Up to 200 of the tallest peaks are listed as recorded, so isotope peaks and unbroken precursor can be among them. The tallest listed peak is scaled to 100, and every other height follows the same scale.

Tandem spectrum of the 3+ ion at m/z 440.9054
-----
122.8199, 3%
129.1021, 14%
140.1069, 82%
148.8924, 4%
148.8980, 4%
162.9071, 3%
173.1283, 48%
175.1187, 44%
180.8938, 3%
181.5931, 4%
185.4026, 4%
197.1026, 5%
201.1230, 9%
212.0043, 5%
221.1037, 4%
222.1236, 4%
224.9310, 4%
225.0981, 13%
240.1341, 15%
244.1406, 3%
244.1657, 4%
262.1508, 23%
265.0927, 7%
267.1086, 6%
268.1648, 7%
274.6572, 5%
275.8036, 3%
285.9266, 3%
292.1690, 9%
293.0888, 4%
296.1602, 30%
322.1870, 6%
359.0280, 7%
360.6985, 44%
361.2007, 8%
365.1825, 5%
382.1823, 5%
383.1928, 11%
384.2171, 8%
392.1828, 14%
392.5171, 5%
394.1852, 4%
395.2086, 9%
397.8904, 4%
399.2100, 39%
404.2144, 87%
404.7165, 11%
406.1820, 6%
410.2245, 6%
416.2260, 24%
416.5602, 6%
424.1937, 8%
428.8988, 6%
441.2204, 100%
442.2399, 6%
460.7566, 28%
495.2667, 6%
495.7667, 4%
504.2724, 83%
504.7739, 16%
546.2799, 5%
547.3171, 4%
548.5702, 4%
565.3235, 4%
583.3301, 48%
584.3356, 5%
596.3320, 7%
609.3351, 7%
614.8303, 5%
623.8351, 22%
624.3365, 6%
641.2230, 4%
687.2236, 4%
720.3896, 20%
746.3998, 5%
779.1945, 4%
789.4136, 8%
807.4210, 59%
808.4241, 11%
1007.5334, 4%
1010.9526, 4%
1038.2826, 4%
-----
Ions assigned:
ion	m/z
y1	175.12
y2	262.15
y3	399.21
y4	583.33
y4(2+)	292.17
y5	720.39
y5(2+)	360.70
y6	807.42
y6(2+)	404.21
y7(2+)	460.76
y8	1007.53
y8(2+)	504.27
y9(2+)	596.33
y9(3+)	397.89
y2-18	244.14
y3-17	382.18
y4-18	565.32
y6-18	789.41
y6-18(2+)	395.21
y8-18(2+)	495.27
b2-18	296.16
b3-18	383.19
int(SI-28)	173.13
int(SH-28)	197.10
int(SI)	201.12
int(SH)	225.10
int(HK(+56.03))	322.19
int(SHK(+56.03)H)	546.28
y5(2+) 13C	361.20
y6(2+) 13C	404.72
y8-18(2+) 13C	495.77
y8(2+) 13C	504.77
y4 13C	584.34
y6 13C	808.42
Top hit: EK(+56.03)SISHK(+56.03)HSR - strong, 90%
PTMs: propionylation on K2 and propionylation on K7
Monoisotopic mass: 1319.6946 Da
Precursor mass error: -0.2 ppm
Backbone bonds with an ion: 9 of 9
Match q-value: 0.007
Measured neutral mass: 1319.694 Da

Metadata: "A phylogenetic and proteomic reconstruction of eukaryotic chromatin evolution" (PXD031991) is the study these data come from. Sample conditions: organism: Acanthamoeba castellanii; extract: acid-extracted histones. Enzyme used for proteolysis: trypsin. For these measurements the instrument was Orbitrap Fusion Lumos and fragmentation was done by HCD.